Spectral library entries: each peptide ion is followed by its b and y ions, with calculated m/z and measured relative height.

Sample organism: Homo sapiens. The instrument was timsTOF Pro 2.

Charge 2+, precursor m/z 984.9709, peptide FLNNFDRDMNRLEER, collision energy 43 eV
702.389 ... 100 "y5+"
816.432 ... 48 "y6+"
907.442 ... 54 "b7+"
947.473 ... 73 "y7+"
1022.469 ... 21 "b8+"

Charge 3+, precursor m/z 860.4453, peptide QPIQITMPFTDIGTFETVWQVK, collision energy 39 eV
339.203 ... 88 "b3+"
560.319 ... 100 "y4+"
569.301 ... 51 "y9++"
659.388 ... 49 "y5+"
760.435 ... 80 "y6+"
812.433 ... 43 "b7+"
889.478 ... 20 "y7+"
1036.546 ... 88 "y8+"
1137.594 ... 27 "y9+"
1194.615 ... 57 "y10+"

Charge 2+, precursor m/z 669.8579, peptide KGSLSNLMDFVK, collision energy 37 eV
246.181 ... 56 "y2+"
386.240 ... 14 "b4+"
393.250 ... 81 "y3+"
473.272 ... 67 "b5+"
508.277 ... 100 "y4+"
587.315 ... 27 "b6+"
639.317 ... 15 "y5+"
700.399 ... 74 "b7+"
752.401 ... 36 "y6+"
831.439 ... 58 "b8+"
866.444 ... 44 "y7+"
946.466 ... 28 "b9+"
953.476 ... 31 "y8+"
1066.560 ... 27 "y9+"
1093.535 ... 53 "b10+"
1153.592 ... 42 "y10+"
1192.603 ... 76 "b11+"
1210.614 ... 13 "y11+"

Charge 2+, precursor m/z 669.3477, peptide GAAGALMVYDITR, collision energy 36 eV
200.103 ... 29 "b3+"
276.167 ... 61 "y2+"
328.162 ... 66 "b5+"
389.251 ... 39 "y3+"
441.246 ... 24 "b6+"
504.278 ... 84 "y4+"
572.286 ... 31 "b7+"
667.341 ... 100 "y5+"
766.409 ... 46 "y6+"
897.450 ... 91 "y7+"
1010.534 ... 60 "y8+"
1081.571 ... 30 "y9+"
1138.593 ... 26 "y10+"

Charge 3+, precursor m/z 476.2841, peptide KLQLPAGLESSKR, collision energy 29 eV
472.762 ... 100 "y9++"
475.787 ... 67 "b9++"
477.278 ... 29 "y4+"
483.329 ... 37 "b4+"
606.321 ... 71 "y5+"
708.440 ... 79 "b7+"
776.426 ... 15 "y7+"
821.524 ... 99 "b8+"
944.516 ... 73 "y9+"

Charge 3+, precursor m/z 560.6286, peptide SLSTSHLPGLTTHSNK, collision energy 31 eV
348.188 ... 47 "y3+"
477.754 ... 47 "y9++"
485.247 ... 82 "y4+"
687.342 ... 65 "y6+"
857.448 ... 47 "y8+"
880.452 ... 65 "b9+"
954.500 ... 100 "y9+"